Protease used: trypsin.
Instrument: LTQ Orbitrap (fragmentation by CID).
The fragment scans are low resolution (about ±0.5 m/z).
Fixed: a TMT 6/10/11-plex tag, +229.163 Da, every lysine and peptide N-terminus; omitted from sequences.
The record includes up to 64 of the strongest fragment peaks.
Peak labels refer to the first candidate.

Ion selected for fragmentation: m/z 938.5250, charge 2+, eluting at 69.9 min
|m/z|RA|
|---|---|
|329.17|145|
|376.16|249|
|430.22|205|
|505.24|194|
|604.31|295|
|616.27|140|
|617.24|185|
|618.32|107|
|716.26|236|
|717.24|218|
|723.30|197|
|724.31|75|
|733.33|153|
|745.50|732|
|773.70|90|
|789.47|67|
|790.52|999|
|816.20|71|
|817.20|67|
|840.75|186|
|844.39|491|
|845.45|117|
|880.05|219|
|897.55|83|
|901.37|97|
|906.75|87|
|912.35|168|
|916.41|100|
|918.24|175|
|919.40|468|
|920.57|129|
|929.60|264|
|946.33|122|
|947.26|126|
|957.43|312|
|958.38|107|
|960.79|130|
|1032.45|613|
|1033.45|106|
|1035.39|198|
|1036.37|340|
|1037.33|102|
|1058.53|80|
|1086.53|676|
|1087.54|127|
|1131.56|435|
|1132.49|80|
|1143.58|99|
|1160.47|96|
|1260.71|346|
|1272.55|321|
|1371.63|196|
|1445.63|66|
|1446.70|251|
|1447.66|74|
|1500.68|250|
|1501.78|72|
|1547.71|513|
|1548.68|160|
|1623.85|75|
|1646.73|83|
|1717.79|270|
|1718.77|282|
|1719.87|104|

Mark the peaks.
| m/z | ion |
|---|---|
| 376.16 | y1 |
| 505.24 | y2 |
| 604.31 | y3 |
| 733.33 | y4 |
| 790.52 | y5 |
| 919.40 | y6 |
| 1032.45 | y7 |
| 1131.56 | y8 |
| 1260.71 | y9 |
| 1446.70 | y10 |
| 1547.71 | y11 |
| 329.17 | b1 |
| 430.22 | b2 |
| 616.27 | b3 |
| 745.50 | b4 |
| 844.39 | b5 |
| 957.43 | b6 |
| 1086.53 | b7 |
| 1143.58 | b8 |
| 1272.55 | b9 |
| 1371.63 | b10 |
| 1500.68 | b11 |
| 716.26 | y4-17 |
| 901.37 | y6-18 |
| 1058.53 | a7 |
| 929.60 | parent-18^2 |
| 845.45 | b5+i |
| 920.57 | y6+i |
| 958.38 | b6+i |
| 1033.45 | y7+i |
| 1087.54 | b7+i |
| 1132.49 | y8+i |
| 1447.66 | y10+i |
| 1501.78 | b11+i |
| 1548.68 | y11+i |

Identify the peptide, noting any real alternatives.
VTWEVLEGEVEK
Confidence: 99%

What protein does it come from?
Lupus La protein (SSB, P05455), residues 301 to 312.

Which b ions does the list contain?
b1, b2, b3, b4, b5, b6, b7, b8, b9, b10 and b11.